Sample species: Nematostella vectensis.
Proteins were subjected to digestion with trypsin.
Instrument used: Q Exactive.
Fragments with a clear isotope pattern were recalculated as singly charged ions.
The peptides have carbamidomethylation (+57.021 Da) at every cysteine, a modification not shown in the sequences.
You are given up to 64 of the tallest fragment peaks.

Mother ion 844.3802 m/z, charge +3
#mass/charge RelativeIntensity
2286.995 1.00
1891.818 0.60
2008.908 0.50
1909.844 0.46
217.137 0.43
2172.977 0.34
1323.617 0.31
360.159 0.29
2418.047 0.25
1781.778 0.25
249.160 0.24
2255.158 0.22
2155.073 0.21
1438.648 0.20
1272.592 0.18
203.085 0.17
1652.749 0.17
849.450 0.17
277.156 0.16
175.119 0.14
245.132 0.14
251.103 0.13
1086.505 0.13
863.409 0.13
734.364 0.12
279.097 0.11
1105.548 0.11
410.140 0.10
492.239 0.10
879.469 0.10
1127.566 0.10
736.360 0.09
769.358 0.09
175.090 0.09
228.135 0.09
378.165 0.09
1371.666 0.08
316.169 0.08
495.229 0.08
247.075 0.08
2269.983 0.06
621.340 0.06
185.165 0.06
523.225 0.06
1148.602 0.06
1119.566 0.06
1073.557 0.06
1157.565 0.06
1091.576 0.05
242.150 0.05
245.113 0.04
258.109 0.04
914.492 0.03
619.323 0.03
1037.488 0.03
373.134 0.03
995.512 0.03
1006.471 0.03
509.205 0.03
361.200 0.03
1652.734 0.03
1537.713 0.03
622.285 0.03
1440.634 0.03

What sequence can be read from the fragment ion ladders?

Precursor at m/z 844.3802 and 3+, hence neutral mass 2530.119 Da.

The y ions, taken from the C-terminus, build up from water plus a proton (19.018):
y1 175.119: +156.101 = R
y2 361.200: +186.081 = W
y3 492.239: +131.039 = M
y5 734.364: +242.125 = a gap that could be E + L/I, or K + N
y6 863.409: +129.045 = E
y8 1105.548: +242.139 = a gap that could be E + L/I, or K + N
y10 1323.617: +218.069 = a gap that could be A + M(+15.99), or M + S
y11 1438.648: +115.031 = D
y12 1537.713: +99.065 = V
y13 1652.734: +115.021 = D
y14 1781.778: +129.044 = E
y15 1909.844: +128.066 = Q
y16 2008.908: +99.064 = V
y18 2286.995: +278.087 = a gap that could be D + Y, or M + M(+15.99)
y19 2418.047: +131.052 = M
Interval from the last y ion to the full peptide (MH+): 113.08 = L/I

Take a proton (1.007) as the start and read the b series from the N-terminus:
b2 245.132: +244.125 = a gap that could be F + P, or L/I + M
b3 360.159: +115.027 = D
b4 523.225: +163.066 = Y
b5 622.285: +99.060 = V

Combined: LMDYVQEDVD<218.069><242.139>E<242.125>MWR. These steps give only the mass of each gap. Any L could be I.

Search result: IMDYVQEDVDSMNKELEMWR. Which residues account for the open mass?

The gap of 218.069 is SM, calculated 218.073.
The gap of 242.139 is NK, calculated 242.138.
The gap of 242.125 is LE, calculated 242.127.
Peptide mass: 2530.118 Da (calculated).

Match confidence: 99%
Annotated peaks: 175.119 is y1, 217.137 is a2, 228.135 is VQ internal, 245.132 is b2, 247.075 is MD internal, 251.103 is DY-CO internal, 258.109 is QE internal, 279.097 is DY internal, 360.159 is b3, 361.200 is y2, 373.134 is QED internal, 378.165 is DYV internal, 410.140 is MDY internal, 492.239 is y3, 495.229 is a4, 509.205 is MDYV internal, 523.225 is b4, 622.285 is b5, 734.364 is y5, 769.358 is y12++, 863.409 is y6, 1105.548 is y8, 1323.617 is y10, 1438.648 is y11, 1537.713 is y12, 1652.734 is y13, 1781.778 is y14, 1891.818 is y15-H2O, 1909.844 is y15, 2008.908 is y16, 2269.983 is y18-NH3, 2286.995 is y18, 2418.047 is y19